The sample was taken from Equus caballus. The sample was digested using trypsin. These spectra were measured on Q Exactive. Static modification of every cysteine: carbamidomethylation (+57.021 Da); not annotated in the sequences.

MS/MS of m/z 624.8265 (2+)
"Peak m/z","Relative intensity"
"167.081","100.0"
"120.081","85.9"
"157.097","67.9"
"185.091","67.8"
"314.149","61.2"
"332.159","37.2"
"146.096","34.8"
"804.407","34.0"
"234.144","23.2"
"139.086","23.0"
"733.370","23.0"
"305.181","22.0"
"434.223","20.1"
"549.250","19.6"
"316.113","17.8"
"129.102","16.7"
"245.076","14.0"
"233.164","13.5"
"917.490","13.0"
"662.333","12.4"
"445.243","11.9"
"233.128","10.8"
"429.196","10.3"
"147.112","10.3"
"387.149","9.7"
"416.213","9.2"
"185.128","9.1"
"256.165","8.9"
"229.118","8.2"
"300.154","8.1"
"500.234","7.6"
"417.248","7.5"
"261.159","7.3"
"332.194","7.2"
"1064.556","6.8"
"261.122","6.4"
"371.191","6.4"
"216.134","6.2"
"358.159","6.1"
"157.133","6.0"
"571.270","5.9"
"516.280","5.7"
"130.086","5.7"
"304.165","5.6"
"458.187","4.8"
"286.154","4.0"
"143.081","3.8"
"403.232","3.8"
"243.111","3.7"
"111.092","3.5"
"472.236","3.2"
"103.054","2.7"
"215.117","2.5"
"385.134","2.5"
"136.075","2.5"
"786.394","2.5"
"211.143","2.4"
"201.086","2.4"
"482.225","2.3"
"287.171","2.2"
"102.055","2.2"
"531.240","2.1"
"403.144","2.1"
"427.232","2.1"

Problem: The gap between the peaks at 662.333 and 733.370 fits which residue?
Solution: The difference is 71.037, which corresponds to alanine (A), residue mass 71.037.

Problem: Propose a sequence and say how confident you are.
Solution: SMLLAAQQVCK
Confidence: confident, 99%

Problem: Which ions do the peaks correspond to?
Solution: 129.10 y1-H2O, 130.09 y1-NH3, 147.11 y1, 256.17 LAA internal, 304.17 a3, 314.15 b3-H2O, 332.16 b3, 427.23 b4-H2O, 445.24 b4, 516.28 b5, 662.33 y5, 733.37 y6, 804.41 y7, 917.49 y8

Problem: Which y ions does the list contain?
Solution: y1, y5, y6, y7 and y8.

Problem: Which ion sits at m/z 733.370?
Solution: What appears at m/z 733.370 is y6, namely the last 6 residues (AQQVCK), charge 1+.

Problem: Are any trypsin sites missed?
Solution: There are none.

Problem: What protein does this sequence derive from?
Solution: Transcription factor AP-2 gamma (TFAP2C, A0A3Q2IAY0), residues 444 to 454.